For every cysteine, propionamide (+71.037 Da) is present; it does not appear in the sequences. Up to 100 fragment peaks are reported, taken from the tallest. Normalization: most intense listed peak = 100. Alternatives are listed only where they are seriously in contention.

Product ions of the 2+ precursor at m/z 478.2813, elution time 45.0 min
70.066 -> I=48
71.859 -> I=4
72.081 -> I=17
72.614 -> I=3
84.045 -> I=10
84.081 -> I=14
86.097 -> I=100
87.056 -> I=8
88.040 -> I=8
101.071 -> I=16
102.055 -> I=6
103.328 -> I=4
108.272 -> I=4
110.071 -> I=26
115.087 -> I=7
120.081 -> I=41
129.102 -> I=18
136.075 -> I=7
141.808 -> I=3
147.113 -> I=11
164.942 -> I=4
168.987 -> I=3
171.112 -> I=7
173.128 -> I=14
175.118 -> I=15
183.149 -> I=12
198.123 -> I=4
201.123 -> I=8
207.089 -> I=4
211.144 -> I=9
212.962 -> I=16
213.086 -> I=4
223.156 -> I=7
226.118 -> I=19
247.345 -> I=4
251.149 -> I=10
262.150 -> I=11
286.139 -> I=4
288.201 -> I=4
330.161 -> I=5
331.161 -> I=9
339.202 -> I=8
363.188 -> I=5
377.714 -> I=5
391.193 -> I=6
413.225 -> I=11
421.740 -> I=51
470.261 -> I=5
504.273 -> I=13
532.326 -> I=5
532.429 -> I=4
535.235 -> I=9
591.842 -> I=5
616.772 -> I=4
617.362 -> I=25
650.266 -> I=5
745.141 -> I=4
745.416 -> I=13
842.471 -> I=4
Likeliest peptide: LPQLIESR [0.99]
Elemental formula: C42H74N12O13 | Mass error: -1.9 ppm | Bonds covered: 7 of 7 | Source protein: Indoleamine 2,3-dioxygenase 2 (IDO2, E1BPE1) | Location: 50-57 | Species: Bos taurus | Observed mass: 954.548 Da
Labelled peaks:
m/z 70.066: imm. P
m/z 84.045: imm. E-H2O
m/z 86.097: imm. L/I
m/z 101.071: imm. Q
m/z 102.055: imm. E
m/z 175.118: y1
m/z 183.149: a2
m/z 198.123: internal PQ-CO
m/z 211.144: b2
m/z 226.118: internal PQ
m/z 262.150: y2
m/z 339.202: b3
m/z 391.193: y3
m/z 413.225: y7-NH3²⁺
m/z 421.740: y7²⁺
m/z 504.273: y4
m/z 617.362: y5
m/z 745.416: y6
m/z 842.471: y7

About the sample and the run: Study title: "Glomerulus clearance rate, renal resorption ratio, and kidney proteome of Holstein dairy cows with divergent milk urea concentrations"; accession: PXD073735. In terms of species, the sample is from Bos taurus. The digesting enzyme was trypsin. Instrument = Q Exactive HF.